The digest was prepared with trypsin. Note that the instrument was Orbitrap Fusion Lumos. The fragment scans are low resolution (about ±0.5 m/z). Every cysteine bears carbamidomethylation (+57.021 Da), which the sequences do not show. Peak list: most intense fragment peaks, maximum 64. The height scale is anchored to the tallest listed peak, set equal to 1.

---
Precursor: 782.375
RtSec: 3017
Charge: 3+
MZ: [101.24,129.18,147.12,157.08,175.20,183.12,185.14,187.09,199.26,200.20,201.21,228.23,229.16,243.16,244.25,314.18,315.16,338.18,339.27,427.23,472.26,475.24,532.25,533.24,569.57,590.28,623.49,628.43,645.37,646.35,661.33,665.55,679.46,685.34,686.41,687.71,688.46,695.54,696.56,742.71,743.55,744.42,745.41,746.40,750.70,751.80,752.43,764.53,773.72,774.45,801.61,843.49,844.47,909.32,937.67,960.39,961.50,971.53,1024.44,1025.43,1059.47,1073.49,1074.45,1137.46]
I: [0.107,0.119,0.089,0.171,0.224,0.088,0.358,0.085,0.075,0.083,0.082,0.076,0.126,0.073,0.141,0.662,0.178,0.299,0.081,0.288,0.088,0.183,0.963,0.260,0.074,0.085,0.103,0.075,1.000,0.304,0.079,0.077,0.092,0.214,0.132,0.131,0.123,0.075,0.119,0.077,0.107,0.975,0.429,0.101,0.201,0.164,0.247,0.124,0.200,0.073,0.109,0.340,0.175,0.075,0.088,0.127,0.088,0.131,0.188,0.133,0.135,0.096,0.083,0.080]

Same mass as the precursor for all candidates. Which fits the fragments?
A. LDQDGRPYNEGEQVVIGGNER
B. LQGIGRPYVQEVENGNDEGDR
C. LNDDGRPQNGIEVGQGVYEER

The answer is A. Tally of matched b and y ions: 17 for A, 2 for B and 6 for C.

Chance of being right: 0.99
Interpreted peaks:
175.20,y(1)
475.24,y(4)
532.25,y(5)
645.37,y(6)
744.42,y(7)
843.49,y(8)
971.53,y(9)
909.32,y(16)++
937.67,y(17)++
229.16,b(2)
472.26,b(4)
685.34,b(6)
1059.47,b(9)
623.49,b(11)++
687.71,b(12)++
801.61,b(14)++
157.08,y(1)-H2O
628.43,y(6)-NH3
742.71,b(13)-H2O++
533.24,y(5) isotope
646.35,y(6) isotope
745.41,y(7) isotope
844.47,y(8) isotope